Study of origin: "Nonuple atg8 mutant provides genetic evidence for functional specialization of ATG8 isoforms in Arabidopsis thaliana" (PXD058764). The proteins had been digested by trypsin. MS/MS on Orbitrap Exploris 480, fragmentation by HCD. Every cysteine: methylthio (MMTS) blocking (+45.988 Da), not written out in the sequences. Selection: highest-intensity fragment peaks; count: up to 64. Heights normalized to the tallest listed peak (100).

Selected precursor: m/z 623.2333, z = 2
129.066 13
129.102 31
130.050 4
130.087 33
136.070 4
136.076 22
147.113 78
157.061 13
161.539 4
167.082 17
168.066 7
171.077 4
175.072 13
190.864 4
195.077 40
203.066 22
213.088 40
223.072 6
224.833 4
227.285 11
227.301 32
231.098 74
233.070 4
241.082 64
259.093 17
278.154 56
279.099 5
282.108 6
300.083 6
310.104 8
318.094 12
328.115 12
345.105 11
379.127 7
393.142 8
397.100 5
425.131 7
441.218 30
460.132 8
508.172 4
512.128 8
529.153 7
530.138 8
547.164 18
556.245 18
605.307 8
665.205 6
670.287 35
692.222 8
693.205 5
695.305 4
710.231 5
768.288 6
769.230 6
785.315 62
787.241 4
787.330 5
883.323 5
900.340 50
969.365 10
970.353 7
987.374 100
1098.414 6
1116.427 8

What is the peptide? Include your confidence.
EESDDNDYMK
Confidence: 0.99

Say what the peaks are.
129.102,y1-H2O
130.087,y1-NH3
136.076,Imm-Y
147.113,y1
175.072,internal SD-CO
203.066,internal SD
231.098,a2
241.082,b2-H2O
259.093,b2
278.154,y2
279.099,internal DY
300.083,internal SDD-H2O
318.094,internal SDD
328.115,b3-H2O
345.105,internal DDN
393.142,internal NDY
441.218,y3
460.132,internal DDND
508.172,internal DNDY
556.245,y4
670.287,y5
768.288,y6-NH3
785.315,y6
787.241,b7-H2O
883.323,y7-NH3
900.340,y7
969.365,y8-H2O
970.353,y8-NH3
987.374,y8
1098.414,y9-H2O
1116.427,y9

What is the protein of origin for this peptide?
Annexin D2 (ANN2, Q9XEE2), residues 222 to 231; number of other genes with the same peptide: 2.

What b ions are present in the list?
b2.